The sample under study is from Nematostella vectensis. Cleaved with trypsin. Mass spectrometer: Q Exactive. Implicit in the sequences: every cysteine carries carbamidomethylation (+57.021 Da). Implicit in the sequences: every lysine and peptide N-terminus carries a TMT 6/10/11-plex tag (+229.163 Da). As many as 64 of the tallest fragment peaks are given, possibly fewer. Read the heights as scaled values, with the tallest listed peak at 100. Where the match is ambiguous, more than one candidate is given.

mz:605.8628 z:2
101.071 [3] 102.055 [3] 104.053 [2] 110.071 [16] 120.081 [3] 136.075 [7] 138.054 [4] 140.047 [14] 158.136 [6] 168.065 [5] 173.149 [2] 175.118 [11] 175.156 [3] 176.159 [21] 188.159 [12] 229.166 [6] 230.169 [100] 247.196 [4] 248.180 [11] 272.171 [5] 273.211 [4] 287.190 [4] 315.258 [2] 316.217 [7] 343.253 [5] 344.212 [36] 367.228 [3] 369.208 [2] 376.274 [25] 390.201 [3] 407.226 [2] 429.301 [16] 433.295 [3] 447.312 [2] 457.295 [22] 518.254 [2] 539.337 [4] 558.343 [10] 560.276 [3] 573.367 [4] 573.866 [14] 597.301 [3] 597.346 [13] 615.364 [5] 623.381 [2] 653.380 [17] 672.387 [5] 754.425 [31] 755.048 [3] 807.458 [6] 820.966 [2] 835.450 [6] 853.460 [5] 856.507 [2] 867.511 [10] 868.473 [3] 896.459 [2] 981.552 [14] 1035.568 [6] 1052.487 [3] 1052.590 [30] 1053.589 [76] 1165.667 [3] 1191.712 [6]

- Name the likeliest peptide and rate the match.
  1. NITGGYK, probability 0.99

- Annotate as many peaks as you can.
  [(136.075, "Imm-Y"), (230.169, "cleaved tag"), (316.217, "a1"), (344.212, "b1"), (369.208, "y5-NH3 2+"), (376.274, "y1"), (429.301, "a2"), (457.295, "b2"), (539.337, "y2"), (558.343, "b3"), (597.346, "precursor-NH3 2+"), (615.364, "b4"), (653.380, "y4"), (672.387, "b5"), (754.425, "y5"), (807.458, "a6"), (835.450, "b6"), (867.511, "y6")]

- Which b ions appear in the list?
  b1, b2, b3, b4, b5 and b6.

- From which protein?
  Lysine--tRNA ligase (NEMVEDRAFT_v1g228574, A7RR97), residues 336 to 342.

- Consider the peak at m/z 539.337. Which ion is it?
  m/z 539.337, ion y2, the last 2 residues (YK), charge 1+.

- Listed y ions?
  y1, y2, y4, y5 and y6.